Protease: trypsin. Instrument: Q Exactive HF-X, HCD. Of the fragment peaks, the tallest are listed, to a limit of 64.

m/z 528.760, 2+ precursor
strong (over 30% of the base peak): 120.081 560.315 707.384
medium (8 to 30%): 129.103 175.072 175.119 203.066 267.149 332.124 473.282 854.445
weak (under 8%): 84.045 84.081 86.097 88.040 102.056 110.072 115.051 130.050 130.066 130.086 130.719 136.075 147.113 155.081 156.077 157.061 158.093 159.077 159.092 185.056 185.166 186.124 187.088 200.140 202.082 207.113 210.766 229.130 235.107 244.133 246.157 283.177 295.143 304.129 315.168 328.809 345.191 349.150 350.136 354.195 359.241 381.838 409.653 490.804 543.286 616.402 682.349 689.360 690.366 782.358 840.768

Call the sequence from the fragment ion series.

Precursor at m/z 528.760 and 2+, hence neutral mass 1055.505 Da.

For the y series, read from the C-terminus and start from water plus a proton (19.018):
y1 175.119: +156.101 = R
y2 246.157: +71.038 = A
y3 359.241: +113.084 = L/I
y4 473.282: +114.041 = N
y5 560.315: +87.033 = S
y6 707.384: +147.069 = F
y7 854.445: +147.061 = F
Last y -> MH+ (whole peptide): 202.07 = a gap that could be A + M, or C + V, or D + S

The b ladder begins at 1.007 (a proton) and is read from the N-terminus:
b2 203.066: +202.059 = a gap that could be A + M, or C + V, or D + S
b3 350.136: +147.070 = F

These singly charged ions give only part of the sequence: [202.059 Da]FFSNLAR. Mass does not tell L from I, so L stands for either.

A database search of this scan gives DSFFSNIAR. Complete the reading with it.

202.059: DS, 202.059 by calculation
Whole peptide: calculated 1055.504 Da, measured 1055.505.

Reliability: near certain
Annotated peaks: y1 (175.119), y2 (246.157), y3 (359.241), y4 (473.282), y5 (560.315), y6 (707.384), y6²⁺ (354.195), y7 (854.445), b2 (203.066), b3 (350.136), y1-NH3 (158.093), y2-NH3 (229.130), y5-NH3 (543.286), y6-H2O²⁺ (345.191), b2-H2O (185.056), b3-H2O (332.124), a1 (88.040), a2 (175.072), int(SN) (202.082), int(SF-CO) (207.113), int(SF) (235.107), int(FF-CO) (267.149), int(FF) (295.143), int(SNI) (315.168), int(FSN) (349.150), imm L/I (86.097), imm F (120.081)